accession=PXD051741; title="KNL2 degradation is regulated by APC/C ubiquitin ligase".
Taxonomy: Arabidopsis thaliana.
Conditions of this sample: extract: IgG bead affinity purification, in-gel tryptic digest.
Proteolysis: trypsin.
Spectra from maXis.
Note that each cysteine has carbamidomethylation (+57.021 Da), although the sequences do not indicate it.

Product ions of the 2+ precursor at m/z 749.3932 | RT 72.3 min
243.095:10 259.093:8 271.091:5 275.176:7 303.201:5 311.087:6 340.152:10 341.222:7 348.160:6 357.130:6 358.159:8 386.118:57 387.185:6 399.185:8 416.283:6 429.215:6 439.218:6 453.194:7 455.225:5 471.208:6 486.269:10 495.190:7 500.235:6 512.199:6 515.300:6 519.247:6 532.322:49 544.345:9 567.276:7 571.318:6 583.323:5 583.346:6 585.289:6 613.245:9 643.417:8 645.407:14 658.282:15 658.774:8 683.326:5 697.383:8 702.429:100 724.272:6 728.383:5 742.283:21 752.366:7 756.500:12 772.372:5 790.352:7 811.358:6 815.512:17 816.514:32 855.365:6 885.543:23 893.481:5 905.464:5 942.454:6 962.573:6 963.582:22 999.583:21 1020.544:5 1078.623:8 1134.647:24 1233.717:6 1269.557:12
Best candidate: (+26)-EDDLNEIVQLVGK
Certainty: fairly confident
Backbone bonds with an ion: 9 of 12
Marked peaks:
m/z 386.118: b3
m/z 885.543: y8
m/z 999.583: y9
m/z 742.283: b6
m/z 756.500: y7
m/z 243.095: a2
m/z 544.345: y5
m/z 613.245: b5
m/z 643.417: y6
m/z 724.272: b6-18
m/z 855.365: b7
m/z 416.283: y4
m/z 303.201: y3
m/z 271.091: b2